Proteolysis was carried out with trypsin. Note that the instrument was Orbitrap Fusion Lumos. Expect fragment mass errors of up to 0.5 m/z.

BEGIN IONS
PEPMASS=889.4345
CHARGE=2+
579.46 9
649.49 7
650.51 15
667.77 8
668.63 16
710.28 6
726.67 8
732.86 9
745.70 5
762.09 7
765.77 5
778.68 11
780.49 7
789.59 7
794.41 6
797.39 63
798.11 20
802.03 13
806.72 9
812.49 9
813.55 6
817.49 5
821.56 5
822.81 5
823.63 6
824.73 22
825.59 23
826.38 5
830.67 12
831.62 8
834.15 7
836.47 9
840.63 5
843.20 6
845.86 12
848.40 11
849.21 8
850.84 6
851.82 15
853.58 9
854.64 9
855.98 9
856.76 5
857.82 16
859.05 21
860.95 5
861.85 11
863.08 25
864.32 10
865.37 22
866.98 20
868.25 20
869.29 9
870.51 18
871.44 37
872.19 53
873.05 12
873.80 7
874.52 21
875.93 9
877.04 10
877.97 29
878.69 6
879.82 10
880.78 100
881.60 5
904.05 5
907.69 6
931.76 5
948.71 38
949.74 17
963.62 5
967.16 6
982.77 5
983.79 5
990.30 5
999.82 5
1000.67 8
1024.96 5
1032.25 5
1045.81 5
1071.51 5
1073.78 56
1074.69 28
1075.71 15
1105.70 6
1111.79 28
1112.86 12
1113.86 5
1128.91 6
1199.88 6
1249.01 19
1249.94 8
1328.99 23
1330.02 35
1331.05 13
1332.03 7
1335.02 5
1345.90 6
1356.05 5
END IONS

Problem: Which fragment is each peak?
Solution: 579.46 [y5]; 650.51 [y6 +A]; 778.68 [y7 +Q]; 948.71 [y9 +GL]; 1111.79 [y10 +Y]; 830.67 [b7]; 1000.67 [b9 +GL]; 1199.88 [b11 +QA]; 649.49 [b6-H2O]; 812.49 [b7-H2O]; 870.51 [b8-NH3]; 880.78 [parent-H2O++]; 949.74 [y9 isotope]; 1112.86 [y10 isotope]

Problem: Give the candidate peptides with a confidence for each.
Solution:
1. EANNTHYGLQAGVFTR 99%

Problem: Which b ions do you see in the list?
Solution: b7, b9 and b11.

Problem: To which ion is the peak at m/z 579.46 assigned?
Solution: Peak m/z 579.46 -> y5: the last 5 residues (GVFTR), charge 1+.

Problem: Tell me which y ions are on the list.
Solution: y5, y6, y7, y9 and y10.